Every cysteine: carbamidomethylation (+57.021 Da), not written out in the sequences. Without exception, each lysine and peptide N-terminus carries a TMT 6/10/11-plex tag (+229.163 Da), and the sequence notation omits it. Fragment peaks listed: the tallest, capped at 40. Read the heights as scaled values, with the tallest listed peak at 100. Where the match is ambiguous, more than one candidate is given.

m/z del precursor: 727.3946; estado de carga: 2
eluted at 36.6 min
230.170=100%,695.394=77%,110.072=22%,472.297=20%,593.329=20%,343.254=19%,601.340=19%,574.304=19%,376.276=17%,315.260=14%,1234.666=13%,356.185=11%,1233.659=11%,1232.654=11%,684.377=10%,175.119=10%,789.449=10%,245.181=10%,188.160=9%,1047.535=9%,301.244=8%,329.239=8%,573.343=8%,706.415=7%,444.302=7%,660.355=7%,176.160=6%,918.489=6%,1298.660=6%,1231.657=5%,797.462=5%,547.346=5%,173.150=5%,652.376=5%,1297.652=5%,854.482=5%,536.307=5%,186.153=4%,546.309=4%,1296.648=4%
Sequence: LEEM(ox)LGCK
ID confidence: 99%
Modified residues: oxidation on M4
Elemental formula: C56[13C]8H110N12[15N]2O19S2
Error: +1.7 ppm
Intensity explained: 66%
Taxon: Mus musculus
Neutral mass: 1452.775 Da
Identified fragments: intact tag at 230.17, a1 at 315.26, b1 at 343.25, y1 at 376.28, a2 at 444.30, b2 at 472.30, y2 at 536.31, a3 at 573.34, y3 at 593.33, b3 at 601.34, b4-CH4SO at 684.38, p-CH4SO 2+ at 695.39, y4 at 706.42, y5-CH4SO at 789.45, b5-CH4SO at 797.46, b6-CH4SO at 854.48, b6 at 918.49, y7-CH4SO at 1047.54

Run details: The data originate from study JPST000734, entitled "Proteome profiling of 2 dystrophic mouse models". Organism of origin: Mus musculus. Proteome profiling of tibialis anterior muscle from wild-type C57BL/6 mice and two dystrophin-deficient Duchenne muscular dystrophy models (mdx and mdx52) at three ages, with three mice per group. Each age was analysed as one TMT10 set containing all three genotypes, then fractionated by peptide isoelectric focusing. Digestion was done with trypsin. The fragmentation method was HCD, and the measurements were made on Q Exactive.